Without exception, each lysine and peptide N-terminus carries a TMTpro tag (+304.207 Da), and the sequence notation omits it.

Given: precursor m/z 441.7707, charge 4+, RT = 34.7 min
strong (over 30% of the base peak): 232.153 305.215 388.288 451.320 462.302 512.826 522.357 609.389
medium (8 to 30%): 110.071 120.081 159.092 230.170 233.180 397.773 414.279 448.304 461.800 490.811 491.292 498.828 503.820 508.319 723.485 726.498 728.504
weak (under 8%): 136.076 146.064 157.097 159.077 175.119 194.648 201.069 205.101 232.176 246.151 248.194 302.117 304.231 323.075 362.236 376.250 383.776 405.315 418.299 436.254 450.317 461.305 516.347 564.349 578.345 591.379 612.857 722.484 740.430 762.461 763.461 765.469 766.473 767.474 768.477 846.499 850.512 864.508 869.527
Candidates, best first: {"WKTMSAK": 0.99}
Modified residues: only the fixed ones
Calculated monoisotopic mass: 1763.0585 Da
Matched intensity: 52%
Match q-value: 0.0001
Measured neutral mass: 1763.054 Da
Order not fixed by the main ion series: none
Labelled peaks:
  451.320 y1
  522.357 y2
  609.389 y3
  740.430 y4
  491.292 b1
  462.302 b2++
  512.826 b3++
  578.345 b4++
  591.379 y3-H2O
  503.820 b3-H2O++
  612.857 b5-H2O++
  159.077 int. SA
  159.092 Imm-W
  305.215 tag ion

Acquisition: The sample was obtained from Homo sapiens. Experimental condition: strain: LNCaP; material: nuclear lysate. Digestion enzyme: trypsin. Acquisition details: instrument Orbitrap Exploris 480, fragmentation HCD.